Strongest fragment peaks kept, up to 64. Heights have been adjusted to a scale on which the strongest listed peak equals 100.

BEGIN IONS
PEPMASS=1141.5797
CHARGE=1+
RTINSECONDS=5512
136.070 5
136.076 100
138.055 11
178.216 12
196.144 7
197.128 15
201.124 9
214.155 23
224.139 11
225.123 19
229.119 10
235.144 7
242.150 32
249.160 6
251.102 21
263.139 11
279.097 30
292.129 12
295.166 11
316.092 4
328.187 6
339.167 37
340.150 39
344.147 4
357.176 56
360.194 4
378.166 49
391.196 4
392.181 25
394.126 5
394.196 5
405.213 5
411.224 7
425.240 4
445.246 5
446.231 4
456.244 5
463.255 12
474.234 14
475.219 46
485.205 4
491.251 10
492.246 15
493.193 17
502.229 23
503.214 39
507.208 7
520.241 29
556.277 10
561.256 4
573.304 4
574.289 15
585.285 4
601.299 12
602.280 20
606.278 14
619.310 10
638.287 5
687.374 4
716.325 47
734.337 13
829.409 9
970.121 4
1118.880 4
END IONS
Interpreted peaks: [(295.166, "y2 +YL"), (242.150, "b2 +QL"), (357.176, "b3 +D"), (520.241, "b4 +Y"), (619.310, "b5 +V"), (734.337, "b6 +D"), (502.229, "b4-H2O"), (503.214, "b4-NH3"), (601.299, "b5-H2O"), (602.280, "b5-NH3"), (716.325, "b6-H2O"), (829.409, "b7-H2O"), (214.155, "a2"), (492.246, "a4"), (201.124, "internal LD-CO"), (229.119, "internal LD"), (235.144, "internal YV-CO"), (251.102, "internal DY-CO"), (263.139, "internal YV"), (279.097, "internal DY"), (328.187, "internal VDL"), (378.166, "internal DYV"), (392.181, "internal LDY"), (491.251, "internal LDYV"), (493.193, "internal DYVD"), (136.076, "imm Y")]
Putative peptide: QLDYVDLYL (prob. 85%); QLDYVDLYI (prob. 15%)
The sequence fits with Ile and with Leu.
Calculated monoisotopic mass: 1140.5703 Da
Backbone bonds with an ion: 6 of 8
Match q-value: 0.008
Observed mass: 1140.572 Da
Stretches of unproven order: Q1-L2, Y8-L9

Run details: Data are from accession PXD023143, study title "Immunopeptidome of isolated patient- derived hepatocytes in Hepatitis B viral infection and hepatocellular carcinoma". Source species: Homo sapiens. Conditions of this sample: extract: HLA-I bound peptides (immunoprecipitation). Which protease was used? None; the peptides were measured undigested. Fragment spectra were generated by HCD and measured on Orbitrap Fusion Lumos.